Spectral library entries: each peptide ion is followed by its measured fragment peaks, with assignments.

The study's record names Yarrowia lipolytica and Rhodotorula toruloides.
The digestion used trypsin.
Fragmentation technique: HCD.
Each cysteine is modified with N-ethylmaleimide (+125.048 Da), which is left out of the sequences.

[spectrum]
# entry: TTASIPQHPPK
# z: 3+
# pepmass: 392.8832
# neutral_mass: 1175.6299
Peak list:
703.387;100 y6
341.217;75 y3
352.197;48 y6^2
130.085;41 y1-17
314.858;28
148.223;27
175.106;25 a2
110.070;23 immonium H
363.177;22 int(PQH)
173.127;20
203.102;18 b2
244.165;16 y2
157.096;15
332.865;14
185.091;14 b2-18
478.276;12 y4
145.096;11 int(TA-28)
372.204;11
374.913;11
314.909;11
559.354;11
178.323;10
242.113;10 int(TAS-18)
254.148;10
362.849;10
129.102;10 y1-18
330.842;9
226.118;9 int(PQ)
323.207;9 y3-18
238.896;8
460.269;8
362.924;8
903.500;8 y8
112.075;8
226.081;8
173.092;7 int(TA)
159.076;7 int(AS)
408.737;7 y7^2
256.129;7 b3-18
487.772;6 y9^2
356.911;6
147.112;6 y1
452.256;6 y8^2
198.087;6
260.123;6 int(TAS)
316.862;5
344.841;5
371.928;5
270.887;5
148.203;5
589.307;5 y5-17
256.906;5
421.973;5
244.138;4
292.699;4
158.091;4
223.597;4
183.201;3
157.169;3
141.065;3 int(AS-18)
121.162;3
115.086;3
Est. probability: 99%

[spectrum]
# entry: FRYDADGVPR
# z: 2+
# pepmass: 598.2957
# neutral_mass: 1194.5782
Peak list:
469.239;100
428.259;84 y4
768.329;68 b6
570.287;43
901.420;37
582.265;35 b4
255.143;34 y2-17
583.853;29
924.415;29 b8
892.408;28 y8
148.215;28
614.322;28 y6
148.228;27
294.154;25
526.772;25
195.088;20
541.310;19
110.071;19
896.425;19 a8
178.313;19
175.118;18 y1
287.150;18 b2-17
729.350;16 y7
272.171;15 y2
120.079;14 immonium F
825.354;14 b7
589.279;14
276.144;13
900.417;12
1075.748;11
589.789;11
1057.524;10
241.127;10
543.293;10 y5
304.175;9 b2
434.121;9
460.491;9
178.329;9
152.371;8
148.244;8
148.139;7
115.085;6
112.086;6 immonium R-17
148.197;6
142.947;6
115.407;5
Est. probability: 99%

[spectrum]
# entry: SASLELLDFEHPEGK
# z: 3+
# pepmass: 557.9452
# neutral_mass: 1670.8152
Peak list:
757.378;100 y13^2
131.080;89 a2
657.320;77 y11^2
958.423;74 y8
592.800;58 y10^2
159.075;52 b2
430.228;49 y4
1071.507;48 y9
173.127;45 int(SL-28)
648.315;44 y11-18^2
536.258;40 y9^2
713.863;33 y12^2
330.164;29 int(SLE)
843.397;29 y7
201.122;26 int(SL)
246.107;24 b3
243.133;22 int(LE)
551.941;21 parent-18^3
479.716;20 y8^2
1184.591;19 y10
215.138;18 int(LE-28)
204.133;18 y2
228.097;18 b3-18
567.287;17 y5
499.251;14
443.249;14 int(SLEL)
696.331;13 y6
341.181;12 b4-18
422.202;11 y7^2
1313.632;11 y11
199.179;9 int(LL-28)
1084.527;9
313.185;8
748.373;8 y13-18^2
792.897;7 y14^2
549.277;7 y5-18
312.154;6 int(SLE-18)
356.217;6 int(LEL)
884.413;6
522.930;5
425.237;5
470.223;5 b5-18
642.287;5
227.174;5 int(LL)
940.411;4 y8-18
155.117;4
120.080;4 immonium F
755.364;4
529.203;4 int(DFEH)
129.101;4 y1-18
488.234;4 b5
453.233;4
556.329;4
110.070;3 immonium H
537.594;3
471.241;3 int(ELLD)
183.111;3 int(SL-18)
1310.629;3
229.117;3 int(LD)
147.111;3 y1
866.403;3
359.191;3 b4
1110.506;3
583.305;3 b6-18
Est. probability: 99%

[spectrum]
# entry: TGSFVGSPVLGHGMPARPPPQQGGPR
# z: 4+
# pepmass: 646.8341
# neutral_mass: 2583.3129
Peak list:
698.364;100 y21^3
820.412;67 y16^2
650.347;61 y19^3
731.386;60 y22^3
723.372;33 y14^2
975.017;25 y19^2
1047.037;25 y21^2
876.955;23 y17^2
791.900;19 y15^2
679.356;19 y20^3
629.342;18 y12^2
207.112;17 int(SF-28)
692.359;16
937.428;15
159.075;14 b2
780.410;13 y23^3
246.107;12 b3
215.138;12
725.391;10
228.096;10 b3-18
120.079;10 immonium F
584.969;9 y17^3
642.331;9 y6
243.132;9
1050.508;9
528.270;9 y15^3
933.491;9 y9
178.322;9
936.429;9
694.862;9 y13^2
375.166;8 b4-18
926.493;8 y18^2
547.278;8 y16^3
1047.559;8
219.148;7 int(FV-28)
809.419;7 y24^3
131.081;6 a2
235.106;6 int(SF)
642.577;6 parent-17^4
365.182;6 a4
991.435;6
347.168;6
197.127;5 int(PV)
393.180;5 b4
602.815;5
809.770;5
474.228;5 b5-18
244.128;5 int(VGS)
260.196;5
1975.579;4
492.249;4 b5
623.860;4
341.180;4 int(VGSP)
464.248;4 a5
822.407;4
952.172;4
224.103;4
274.118;4
542.723;3
260.163;3
585.313;3
247.142;3 int(FV)
234.179;3
142.834;3
Est. probability: 99%